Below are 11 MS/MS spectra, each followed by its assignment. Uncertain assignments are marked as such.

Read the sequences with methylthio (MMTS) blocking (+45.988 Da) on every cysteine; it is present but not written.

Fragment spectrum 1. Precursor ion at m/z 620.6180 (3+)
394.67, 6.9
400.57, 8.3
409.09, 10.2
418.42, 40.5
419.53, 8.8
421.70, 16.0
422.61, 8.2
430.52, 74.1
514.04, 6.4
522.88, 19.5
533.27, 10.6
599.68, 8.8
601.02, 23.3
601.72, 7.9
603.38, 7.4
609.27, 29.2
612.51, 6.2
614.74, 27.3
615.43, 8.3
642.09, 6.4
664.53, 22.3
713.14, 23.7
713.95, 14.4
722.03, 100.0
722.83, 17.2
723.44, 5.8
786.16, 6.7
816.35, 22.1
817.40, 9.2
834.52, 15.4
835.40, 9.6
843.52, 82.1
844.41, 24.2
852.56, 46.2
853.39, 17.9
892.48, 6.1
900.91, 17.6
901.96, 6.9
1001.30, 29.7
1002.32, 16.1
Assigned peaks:
b13++ 722.03
b15++ 843.52
b7++ 430.52
y15++ 852.56
y3 418.42
y9 1001.30
p-H2O+++ 614.74
b12++ 664.53
y7 816.35
b9++ 522.88
y9 isotope 1002.32
b15-H2O++ 834.52
y4 533.27
y7 isotope 817.40
b11++ 599.68
y3 isotope 419.53
b14++ 786.16
Top candidate: RPYNRGDGQPGEDQDR
How sure: 99%
Next best: -
Calculated mass: 1858.8306 Da | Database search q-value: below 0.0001 | Taxon: Bemisia tabaci

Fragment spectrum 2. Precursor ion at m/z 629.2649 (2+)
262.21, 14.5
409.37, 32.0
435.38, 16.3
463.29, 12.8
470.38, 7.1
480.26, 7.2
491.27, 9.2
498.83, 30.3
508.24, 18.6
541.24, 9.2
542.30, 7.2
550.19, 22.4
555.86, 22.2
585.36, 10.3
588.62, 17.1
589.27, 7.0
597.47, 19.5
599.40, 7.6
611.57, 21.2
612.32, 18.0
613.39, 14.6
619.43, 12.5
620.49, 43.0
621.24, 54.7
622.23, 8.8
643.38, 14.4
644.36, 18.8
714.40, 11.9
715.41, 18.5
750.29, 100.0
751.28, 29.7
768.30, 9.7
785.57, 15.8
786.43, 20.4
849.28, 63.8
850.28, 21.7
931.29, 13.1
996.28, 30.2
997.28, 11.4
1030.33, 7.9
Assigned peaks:
y6 750.29
y7 849.28
y5 621.24
p-H2O++ 620.49
b3 409.37
y8++ 498.83
y8 996.28
y6 isotope 751.28
y4 550.19
y9++ 555.86
y7 isotope 850.28
b4 508.24
y3 435.38
b2 262.21
y8 isotope 997.28
b4-NH3 491.27
y5 isotope 622.23
a4 480.26
Top candidate: FNM(ox)VEADMER
How sure: 99%
Next best: -
Calculated mass: 1256.5166 Da | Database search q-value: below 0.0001 | Taxon: Bemisia tabaci

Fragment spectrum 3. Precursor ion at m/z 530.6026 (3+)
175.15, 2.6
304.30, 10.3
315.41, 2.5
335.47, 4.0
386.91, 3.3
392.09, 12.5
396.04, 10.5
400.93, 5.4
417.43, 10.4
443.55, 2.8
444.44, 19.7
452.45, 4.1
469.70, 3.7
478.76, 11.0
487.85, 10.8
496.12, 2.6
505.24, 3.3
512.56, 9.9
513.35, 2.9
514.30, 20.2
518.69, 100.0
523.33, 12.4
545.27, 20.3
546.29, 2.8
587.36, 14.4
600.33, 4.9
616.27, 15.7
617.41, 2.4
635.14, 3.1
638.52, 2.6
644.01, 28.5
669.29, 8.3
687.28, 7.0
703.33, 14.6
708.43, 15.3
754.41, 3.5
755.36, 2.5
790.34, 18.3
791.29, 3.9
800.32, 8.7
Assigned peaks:
b13++ 644.01
y4 545.27
b11-H2O++ 514.30
b9++ 444.44
y7 790.34
y5 616.27
b14++ 708.43
y6 703.33
b12++ 587.36
b11++ 523.33
b10-H2O++ 478.76
b10++ 487.85
y7++ 396.04
b8 800.32
b7-H2O 669.29
b7 687.28
b6 600.33
y8++ 452.45
y7 isotope 791.29
y4 isotope 546.29
y12++ 638.52
y1 175.15
y5 isotope 617.41
Top candidate: KADPGMSLSSAQLER
How sure: 99%
Next best: -
Calculated mass: 1588.7879 Da | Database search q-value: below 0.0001 | Taxon: Bemisia tabaci

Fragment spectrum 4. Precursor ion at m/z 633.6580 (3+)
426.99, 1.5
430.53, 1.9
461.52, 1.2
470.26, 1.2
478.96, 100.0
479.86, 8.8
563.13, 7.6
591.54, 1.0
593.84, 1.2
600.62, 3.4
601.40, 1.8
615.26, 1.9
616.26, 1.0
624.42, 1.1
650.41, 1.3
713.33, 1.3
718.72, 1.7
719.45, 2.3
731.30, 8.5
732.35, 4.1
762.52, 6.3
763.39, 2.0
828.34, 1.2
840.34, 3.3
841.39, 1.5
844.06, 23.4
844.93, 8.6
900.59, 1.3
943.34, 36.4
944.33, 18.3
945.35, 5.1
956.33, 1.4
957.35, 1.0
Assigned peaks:
y8++ 478.96
b8 943.34
y14++ 844.06
b8 isotope 944.33
y6 731.30
y14+++ 563.13
y13++ 762.52
y6 isotope 732.35
y15+++ 600.62
Top candidate: VLYSHLDDPKGQEIER
How sure: 99%
Next best: -
Calculated mass: 1897.9534 Da | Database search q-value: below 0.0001

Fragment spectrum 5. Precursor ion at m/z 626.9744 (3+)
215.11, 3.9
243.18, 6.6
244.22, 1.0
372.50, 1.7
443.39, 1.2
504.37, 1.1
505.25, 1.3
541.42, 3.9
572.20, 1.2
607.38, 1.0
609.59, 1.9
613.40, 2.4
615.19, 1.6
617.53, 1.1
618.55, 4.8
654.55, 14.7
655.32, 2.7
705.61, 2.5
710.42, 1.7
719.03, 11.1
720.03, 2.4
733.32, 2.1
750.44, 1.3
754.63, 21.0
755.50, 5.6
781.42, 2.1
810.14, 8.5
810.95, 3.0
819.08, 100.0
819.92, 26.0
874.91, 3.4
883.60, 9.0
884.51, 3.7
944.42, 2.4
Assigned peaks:
y15++ 819.08
y14++ 754.63
y12++ 654.55
y13++ 719.03
y16++ 883.60
y15-H2O++ 810.14
b2 243.18
a2 215.11
y5-H2O 613.40
Top candidate: LEEAEGGAESQFEINKK
How sure: 90%
Next best: -
Calculated mass: 1877.9007 Da | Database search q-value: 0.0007 | Taxon: Bemisia tabaci

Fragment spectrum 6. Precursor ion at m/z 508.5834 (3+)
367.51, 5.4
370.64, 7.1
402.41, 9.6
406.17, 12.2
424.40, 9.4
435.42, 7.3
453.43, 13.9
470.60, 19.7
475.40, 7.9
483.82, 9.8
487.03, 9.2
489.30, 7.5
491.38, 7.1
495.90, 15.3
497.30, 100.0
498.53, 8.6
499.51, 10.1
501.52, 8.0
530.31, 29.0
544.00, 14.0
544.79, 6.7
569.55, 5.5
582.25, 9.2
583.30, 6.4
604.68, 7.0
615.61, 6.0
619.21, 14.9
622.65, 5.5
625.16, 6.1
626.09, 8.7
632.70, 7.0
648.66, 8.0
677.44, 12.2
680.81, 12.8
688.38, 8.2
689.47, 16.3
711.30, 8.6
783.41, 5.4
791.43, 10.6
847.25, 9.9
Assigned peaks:
b8++ 497.30
y5 530.31
b12++ 689.47
b5 619.21
y8++ 453.43
y6 677.44
y7 791.43
b7 847.25
y4 402.41
b7++ 424.40
b11++ 632.70
Top candidate: MMENINNFQAAIK
How sure: 90%
Next best: -
Calculated mass: 1522.7272 Da | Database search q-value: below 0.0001 | Taxon: Bemisia tabaci

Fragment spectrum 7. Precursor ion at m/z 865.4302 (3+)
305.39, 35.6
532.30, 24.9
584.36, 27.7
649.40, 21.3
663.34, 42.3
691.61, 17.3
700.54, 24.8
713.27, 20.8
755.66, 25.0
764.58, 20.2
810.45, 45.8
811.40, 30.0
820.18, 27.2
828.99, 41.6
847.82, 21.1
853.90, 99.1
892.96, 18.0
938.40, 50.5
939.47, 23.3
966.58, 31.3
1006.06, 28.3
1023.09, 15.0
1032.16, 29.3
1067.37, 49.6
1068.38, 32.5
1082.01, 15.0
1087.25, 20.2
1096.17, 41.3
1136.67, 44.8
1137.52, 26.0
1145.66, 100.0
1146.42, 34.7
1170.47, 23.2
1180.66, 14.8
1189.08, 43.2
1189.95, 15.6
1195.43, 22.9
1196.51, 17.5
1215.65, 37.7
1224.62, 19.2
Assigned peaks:
b19++ 1145.66
y8 938.40
y9 1067.37
y7 810.45
b19-H2O++ 1136.67
b20++ 1189.08
y6 663.34
b14++ 828.99
b18++ 1096.17
b21-H2O++ 1215.65
y9 isotope 1068.38
b16++ 966.58
y7 isotope 811.40
b17++ 1032.16
y17++ 1006.06
b5 584.36
y5 532.30
b12++ 700.54
y8 isotope 939.47
b10 1170.47
y10 1195.43
b6 or y12++ 713.27
b18-H2O++ 1087.25
b13++ 764.58
b21++ or y21-H2O++ 1224.62
b15++ 892.96
y10 isotope 1196.51
b17-H2O++ 1023.09
Top candidate: KIQTIENDLDQTQEQFMQVSAK
How sure: 99%
Next best: -
Calculated mass: 2593.2694 Da | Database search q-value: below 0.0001

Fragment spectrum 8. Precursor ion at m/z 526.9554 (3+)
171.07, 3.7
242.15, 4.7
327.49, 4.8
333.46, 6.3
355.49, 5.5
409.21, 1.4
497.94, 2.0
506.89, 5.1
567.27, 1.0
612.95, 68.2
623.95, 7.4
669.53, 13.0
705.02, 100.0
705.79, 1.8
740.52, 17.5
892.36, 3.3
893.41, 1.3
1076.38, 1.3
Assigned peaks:
y12++ 705.02
y10++ 612.95
y13++ 740.52
y11++ 669.53
b12++ 623.95
y8++ 506.89
b3 242.15
b2 171.07
b6 567.27
Top candidate: VAALPDEPPKIDWK
How sure: 90%
Next best: -
Calculated mass: 1577.8453 Da | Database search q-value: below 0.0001 | Taxon: Bemisia tabaci

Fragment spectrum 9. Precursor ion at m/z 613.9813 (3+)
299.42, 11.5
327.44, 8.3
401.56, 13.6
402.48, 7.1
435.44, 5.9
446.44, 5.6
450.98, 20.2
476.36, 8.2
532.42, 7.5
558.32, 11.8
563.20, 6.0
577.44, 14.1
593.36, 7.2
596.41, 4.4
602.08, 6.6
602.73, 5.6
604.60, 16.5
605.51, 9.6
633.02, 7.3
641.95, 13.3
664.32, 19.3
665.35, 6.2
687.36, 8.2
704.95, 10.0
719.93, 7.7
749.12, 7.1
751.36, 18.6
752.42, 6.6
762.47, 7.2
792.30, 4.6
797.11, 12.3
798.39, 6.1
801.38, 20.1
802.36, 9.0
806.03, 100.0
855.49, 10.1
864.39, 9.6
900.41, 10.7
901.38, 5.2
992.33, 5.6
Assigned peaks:
b12++ 577.44
b13++ 641.95
y5 558.32
y14-H2O++ 704.95
y6 687.36
b15++ 719.93
b6-NH3 593.36
b9++ 435.44
Top candidate: AADRPVSGDGNLEGVLNR
How sure: 80%
Next best: something else [20%]

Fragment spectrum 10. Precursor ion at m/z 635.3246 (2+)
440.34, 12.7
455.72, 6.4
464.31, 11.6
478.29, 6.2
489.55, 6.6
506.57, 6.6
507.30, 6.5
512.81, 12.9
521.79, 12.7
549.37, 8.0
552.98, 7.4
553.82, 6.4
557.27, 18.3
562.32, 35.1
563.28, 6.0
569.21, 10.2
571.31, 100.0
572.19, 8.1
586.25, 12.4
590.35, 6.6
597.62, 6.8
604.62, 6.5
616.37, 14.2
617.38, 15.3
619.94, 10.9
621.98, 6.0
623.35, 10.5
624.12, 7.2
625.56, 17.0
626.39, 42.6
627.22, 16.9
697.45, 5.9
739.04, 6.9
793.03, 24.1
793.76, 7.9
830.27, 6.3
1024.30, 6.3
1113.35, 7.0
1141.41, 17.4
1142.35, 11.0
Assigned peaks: -
Top candidate: unknown

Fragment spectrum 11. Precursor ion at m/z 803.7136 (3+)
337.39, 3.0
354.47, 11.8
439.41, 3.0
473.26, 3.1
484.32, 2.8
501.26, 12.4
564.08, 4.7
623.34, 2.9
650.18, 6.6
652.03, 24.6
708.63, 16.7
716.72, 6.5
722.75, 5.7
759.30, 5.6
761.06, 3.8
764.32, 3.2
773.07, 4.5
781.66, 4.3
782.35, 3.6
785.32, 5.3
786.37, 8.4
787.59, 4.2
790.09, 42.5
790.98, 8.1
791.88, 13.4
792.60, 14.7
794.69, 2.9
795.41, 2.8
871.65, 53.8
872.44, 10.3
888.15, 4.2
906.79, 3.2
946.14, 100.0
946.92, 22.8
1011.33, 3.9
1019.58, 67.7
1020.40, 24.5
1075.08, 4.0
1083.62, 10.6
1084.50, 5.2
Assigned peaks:
y17++ 946.14
y18++ 1019.58
y16++ 871.65
y15++ 790.09
y13++ 652.03
y14++ 708.63
y4 501.26
y19++ 1083.62
b5-H2O 650.18
y12++ 623.34
y4-NH3 484.32
Top candidate: ENQFCYYLGGLEESATGILKK
How sure: 90%
Next best: -
Calculated mass: 2408.1392 Da | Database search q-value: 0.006 | Taxon: Bemisia tabaci

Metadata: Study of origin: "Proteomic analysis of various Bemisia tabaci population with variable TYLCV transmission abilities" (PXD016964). This one is from Bemisia tabaci. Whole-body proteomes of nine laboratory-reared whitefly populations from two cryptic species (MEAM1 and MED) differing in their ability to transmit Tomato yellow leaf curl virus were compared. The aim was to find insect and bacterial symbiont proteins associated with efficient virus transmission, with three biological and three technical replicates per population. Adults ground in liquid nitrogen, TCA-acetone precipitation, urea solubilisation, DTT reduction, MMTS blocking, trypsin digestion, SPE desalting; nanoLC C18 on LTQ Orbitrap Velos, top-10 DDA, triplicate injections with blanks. Sample conditions: material: whole adult insects; medium: cotton seedlings. The digesting enzyme was trypsin. The mass spectrometer used for acquisition was LTQ Orbitrap Velos. Fragment m/z values are accurate only to about 0.5.